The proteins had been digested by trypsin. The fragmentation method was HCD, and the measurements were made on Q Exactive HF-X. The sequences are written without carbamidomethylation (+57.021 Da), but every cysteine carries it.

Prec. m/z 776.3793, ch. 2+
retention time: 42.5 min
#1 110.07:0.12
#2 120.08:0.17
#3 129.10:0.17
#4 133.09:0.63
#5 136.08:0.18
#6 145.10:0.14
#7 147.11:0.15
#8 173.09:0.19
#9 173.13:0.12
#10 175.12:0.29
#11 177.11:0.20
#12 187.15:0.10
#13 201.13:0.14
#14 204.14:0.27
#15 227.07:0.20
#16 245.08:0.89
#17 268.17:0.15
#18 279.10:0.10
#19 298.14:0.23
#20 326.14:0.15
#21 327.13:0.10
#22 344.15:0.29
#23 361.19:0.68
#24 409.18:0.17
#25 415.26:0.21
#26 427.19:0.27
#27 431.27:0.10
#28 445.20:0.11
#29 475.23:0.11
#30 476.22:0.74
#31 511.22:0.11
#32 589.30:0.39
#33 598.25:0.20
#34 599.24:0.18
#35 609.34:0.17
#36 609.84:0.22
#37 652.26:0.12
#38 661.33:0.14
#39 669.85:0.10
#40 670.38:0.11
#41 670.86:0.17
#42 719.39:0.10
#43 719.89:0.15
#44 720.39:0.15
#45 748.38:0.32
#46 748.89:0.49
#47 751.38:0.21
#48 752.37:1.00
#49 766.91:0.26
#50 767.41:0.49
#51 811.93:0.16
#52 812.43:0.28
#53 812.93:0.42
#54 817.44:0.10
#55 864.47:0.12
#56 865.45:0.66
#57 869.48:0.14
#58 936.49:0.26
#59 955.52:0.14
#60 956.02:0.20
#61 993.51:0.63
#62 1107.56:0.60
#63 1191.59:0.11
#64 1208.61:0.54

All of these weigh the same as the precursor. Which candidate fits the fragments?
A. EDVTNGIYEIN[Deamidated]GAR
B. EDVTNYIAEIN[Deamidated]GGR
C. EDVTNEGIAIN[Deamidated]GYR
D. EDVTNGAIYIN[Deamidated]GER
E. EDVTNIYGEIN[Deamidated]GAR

Which one? D, EDVTNGAIYIN[Deamidated]GER. The counts of b and y ions that match are 8 for A, 7 for B, 8 for C, 13 for D and 7 for E.

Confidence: 98%
Matched peaks: imm(Y) (136.08), int VT-CO (173.13), y1 (175.12), int VT (201.13), b2-H2O (227.07), b2 (245.08), b3-H2O (326.14), b3 (344.15), y3 (361.19), b4-H2O (427.19), b4 (445.20), y4 (476.22), y5 (589.30), b6-H2O (598.25), b6-NH3 (599.24), y6 (752.37), y7 (865.45), y8 (936.49), y9 (993.51), y10 (1107.56), y11-NH3 (1191.59), y11 (1208.61)